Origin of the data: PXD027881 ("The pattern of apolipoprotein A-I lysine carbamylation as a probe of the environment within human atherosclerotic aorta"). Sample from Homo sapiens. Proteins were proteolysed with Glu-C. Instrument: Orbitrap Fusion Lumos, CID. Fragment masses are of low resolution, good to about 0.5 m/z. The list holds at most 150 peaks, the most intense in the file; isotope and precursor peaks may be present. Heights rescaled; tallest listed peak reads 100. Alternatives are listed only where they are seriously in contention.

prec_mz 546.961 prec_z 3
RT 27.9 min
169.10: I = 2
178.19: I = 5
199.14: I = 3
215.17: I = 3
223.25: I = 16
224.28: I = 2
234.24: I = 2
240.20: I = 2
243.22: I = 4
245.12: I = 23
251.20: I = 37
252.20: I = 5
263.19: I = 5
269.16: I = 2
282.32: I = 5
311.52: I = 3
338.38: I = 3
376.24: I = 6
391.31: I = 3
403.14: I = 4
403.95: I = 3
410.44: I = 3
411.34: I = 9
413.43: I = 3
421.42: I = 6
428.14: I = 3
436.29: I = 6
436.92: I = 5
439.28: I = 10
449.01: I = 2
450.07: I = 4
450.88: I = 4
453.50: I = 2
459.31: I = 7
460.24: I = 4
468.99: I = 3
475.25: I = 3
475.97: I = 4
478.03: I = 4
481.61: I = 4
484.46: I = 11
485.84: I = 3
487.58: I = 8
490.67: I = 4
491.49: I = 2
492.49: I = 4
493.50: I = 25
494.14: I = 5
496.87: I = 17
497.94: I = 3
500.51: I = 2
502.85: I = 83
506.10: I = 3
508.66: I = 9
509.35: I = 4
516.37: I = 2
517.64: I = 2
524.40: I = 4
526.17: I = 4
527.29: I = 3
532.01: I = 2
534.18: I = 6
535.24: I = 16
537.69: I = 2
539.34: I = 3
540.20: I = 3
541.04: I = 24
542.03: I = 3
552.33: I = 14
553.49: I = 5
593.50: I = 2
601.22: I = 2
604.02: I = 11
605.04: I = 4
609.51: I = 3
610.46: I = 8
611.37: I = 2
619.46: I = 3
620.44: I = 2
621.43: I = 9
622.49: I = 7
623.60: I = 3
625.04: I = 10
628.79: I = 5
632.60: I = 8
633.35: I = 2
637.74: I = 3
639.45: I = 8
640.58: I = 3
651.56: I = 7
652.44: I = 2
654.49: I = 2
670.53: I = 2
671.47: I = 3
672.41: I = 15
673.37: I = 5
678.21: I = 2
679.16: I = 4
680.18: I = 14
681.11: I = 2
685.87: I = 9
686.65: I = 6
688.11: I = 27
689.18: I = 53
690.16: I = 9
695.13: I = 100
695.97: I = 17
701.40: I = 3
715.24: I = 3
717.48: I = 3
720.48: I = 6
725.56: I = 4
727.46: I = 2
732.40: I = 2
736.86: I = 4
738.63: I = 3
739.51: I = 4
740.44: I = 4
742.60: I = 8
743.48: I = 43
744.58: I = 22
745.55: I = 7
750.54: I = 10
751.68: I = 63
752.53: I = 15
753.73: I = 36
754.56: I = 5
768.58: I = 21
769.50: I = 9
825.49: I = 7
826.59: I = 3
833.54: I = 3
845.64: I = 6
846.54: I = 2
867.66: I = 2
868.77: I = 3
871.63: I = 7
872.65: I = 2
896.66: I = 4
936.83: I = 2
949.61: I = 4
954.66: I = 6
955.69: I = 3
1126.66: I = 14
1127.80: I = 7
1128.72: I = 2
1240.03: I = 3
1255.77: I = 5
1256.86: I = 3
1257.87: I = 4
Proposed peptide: HLSTLSEKAKPALED, high, 99%
Molecular formula: C71H119N19O25; Theoretical neutral mass: 1637.8625 Da; Explained intensity: 51%; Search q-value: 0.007; Protein match: Apolipoprotein A-I (APOA1, P02647); Residues: 223-237; Organism: Homo sapiens; Measured neutral mass: 1637.861 Da; Cleavage: one end was not made by the enzyme
Identified fragments: 695.13 [y13++] | 502.85 [b14+++] | 751.68 [y14++] | 689.18 [b13++] | 743.48 [y7+] | 251.20 [b2+] | 753.73 [b14++] | 541.04 [prec-H2O+++] | 245.12 [y2-H2O+] | 744.58 [y7+ isotope] | 223.25 [a2+] | 672.41 [y6+] | 552.33 [b5+] | 680.18 [b13-H2O++] | 484.46 [b9++] | 439.28 [b4+] | 621.43 [b6-H2O+] | 685.87 [y13-H2O++] | 411.34 [a4+] | 639.45 [b6+] | 871.63 [y8+] | 376.24 [y3+] | 263.19 [y2+] | 553.49 [b5+ isotope] | 673.37 [y6+ isotope] | 640.58 [b6+ isotope] | 872.65 [y8+ isotope]